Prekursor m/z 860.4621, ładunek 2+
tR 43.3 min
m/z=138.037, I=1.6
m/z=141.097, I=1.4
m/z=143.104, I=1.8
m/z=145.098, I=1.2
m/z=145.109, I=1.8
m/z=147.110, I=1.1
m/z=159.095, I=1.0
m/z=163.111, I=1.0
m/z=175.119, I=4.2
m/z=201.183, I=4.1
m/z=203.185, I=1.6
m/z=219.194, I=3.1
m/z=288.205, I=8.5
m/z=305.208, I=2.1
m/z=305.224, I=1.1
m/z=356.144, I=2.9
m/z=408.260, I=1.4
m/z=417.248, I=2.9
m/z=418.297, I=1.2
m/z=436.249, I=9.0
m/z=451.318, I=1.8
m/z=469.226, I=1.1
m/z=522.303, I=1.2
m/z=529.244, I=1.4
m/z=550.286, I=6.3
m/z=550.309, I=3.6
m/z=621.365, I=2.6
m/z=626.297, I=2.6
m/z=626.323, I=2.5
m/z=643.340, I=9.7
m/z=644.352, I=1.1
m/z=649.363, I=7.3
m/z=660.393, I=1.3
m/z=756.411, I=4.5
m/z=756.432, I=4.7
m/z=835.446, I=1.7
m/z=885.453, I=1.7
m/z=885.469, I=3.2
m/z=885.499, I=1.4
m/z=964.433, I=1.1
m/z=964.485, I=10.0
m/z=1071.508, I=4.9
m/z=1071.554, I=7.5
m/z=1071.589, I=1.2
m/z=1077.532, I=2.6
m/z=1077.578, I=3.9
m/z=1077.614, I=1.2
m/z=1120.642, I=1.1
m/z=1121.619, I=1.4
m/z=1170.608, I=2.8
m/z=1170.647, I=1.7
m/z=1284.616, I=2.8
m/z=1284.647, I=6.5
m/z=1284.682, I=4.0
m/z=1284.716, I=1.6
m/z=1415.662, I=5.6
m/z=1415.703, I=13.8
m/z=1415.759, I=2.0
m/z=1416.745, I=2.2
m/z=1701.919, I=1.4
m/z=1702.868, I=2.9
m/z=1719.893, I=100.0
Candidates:
- [iTRAQ8plex]-MNVWEIPEELR (high, 99%)
PTMs: an iTRAQ 8-plex tag on the N-terminus
Intensity explained: 36%
Protein: Calcineurin-like phosphoesterase domain-containing protein (Ahy_A02g005594, A0A445E7C4)
Position in protein: 263-273
Organism: Arachis hypogaea
Observed mass: 1718.910 Da
Order not fixed by the main ion series: P7-E8
Assignments: b5 (964.485), y5 (643.340), b1 (436.249), y2 (288.205), y8 (1071.554), b3 (649.363), y10 (1284.647), b2 (550.286), b9-NH3 (1415.662), y6 (756.432), y1 (175.119), b6 (1077.578), y7 (885.469), PEE internal (356.144), y3 (417.248), y9 (1170.608), a3 (621.365), y5-NH3 (626.323), b4 (835.446), a1 (408.260), NVWE internal (529.244), a2 (522.303)

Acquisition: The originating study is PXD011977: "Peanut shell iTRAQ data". Organism: Arachis hypogaea. Protein digestion was performed with trypsin. The instrument was TripleTOF 5600.